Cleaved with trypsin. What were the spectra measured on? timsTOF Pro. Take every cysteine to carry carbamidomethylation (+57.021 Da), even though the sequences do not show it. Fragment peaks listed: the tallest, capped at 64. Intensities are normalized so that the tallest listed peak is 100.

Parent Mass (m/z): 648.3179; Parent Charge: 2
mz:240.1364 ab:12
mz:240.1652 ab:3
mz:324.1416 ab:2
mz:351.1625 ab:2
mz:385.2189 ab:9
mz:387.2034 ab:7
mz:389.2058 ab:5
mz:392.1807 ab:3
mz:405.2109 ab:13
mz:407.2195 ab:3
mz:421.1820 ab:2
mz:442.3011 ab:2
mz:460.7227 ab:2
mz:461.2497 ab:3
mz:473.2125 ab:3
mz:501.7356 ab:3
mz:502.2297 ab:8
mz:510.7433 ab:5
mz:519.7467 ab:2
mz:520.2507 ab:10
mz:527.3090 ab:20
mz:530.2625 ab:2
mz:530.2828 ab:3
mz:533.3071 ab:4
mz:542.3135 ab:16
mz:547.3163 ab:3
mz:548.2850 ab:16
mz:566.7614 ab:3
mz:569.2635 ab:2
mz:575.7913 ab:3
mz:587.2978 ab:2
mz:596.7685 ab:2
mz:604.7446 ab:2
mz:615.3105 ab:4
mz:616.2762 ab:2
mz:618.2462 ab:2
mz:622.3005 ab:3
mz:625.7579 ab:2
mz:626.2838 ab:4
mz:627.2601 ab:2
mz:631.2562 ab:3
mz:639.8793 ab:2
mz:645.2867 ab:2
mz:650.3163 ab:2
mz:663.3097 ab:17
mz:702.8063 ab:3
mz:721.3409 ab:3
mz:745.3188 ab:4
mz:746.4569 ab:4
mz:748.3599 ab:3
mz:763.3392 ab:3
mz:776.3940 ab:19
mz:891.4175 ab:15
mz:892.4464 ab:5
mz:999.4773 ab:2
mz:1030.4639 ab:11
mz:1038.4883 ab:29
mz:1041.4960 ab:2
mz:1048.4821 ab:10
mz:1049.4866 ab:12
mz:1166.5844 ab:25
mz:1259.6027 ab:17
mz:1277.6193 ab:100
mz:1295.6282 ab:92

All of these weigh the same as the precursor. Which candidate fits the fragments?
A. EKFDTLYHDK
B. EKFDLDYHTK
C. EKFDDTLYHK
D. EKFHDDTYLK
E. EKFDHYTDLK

Pick B, EKFDLDYHTK. Series b and y, matched ions: 6 for A, 11 for B, 6 for C, 5 for D and 6 for E.

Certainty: secure
Peak labels: y3 (385.2189); y4 (548.2850); y5 (663.3097); y6 (776.3940); y7 (891.4175); y8 (1038.4883); y8^2 (519.7467); y9 (1166.5844); b3 (405.2109); b6 (748.3599); b8 (1048.4821); y4-H2O (530.2625); y5-H2O (645.2867); y8-H2O^2 (510.7433); b2-H2O (240.1364); b3-H2O (387.2034); b4-H2O (502.2297); b5-H2O (615.3105); b8-H2O (1030.4639); b9-NH3^2 (566.7614); precursor (1295.6282); int LDY (392.1807); b8 iso1 (1049.4866)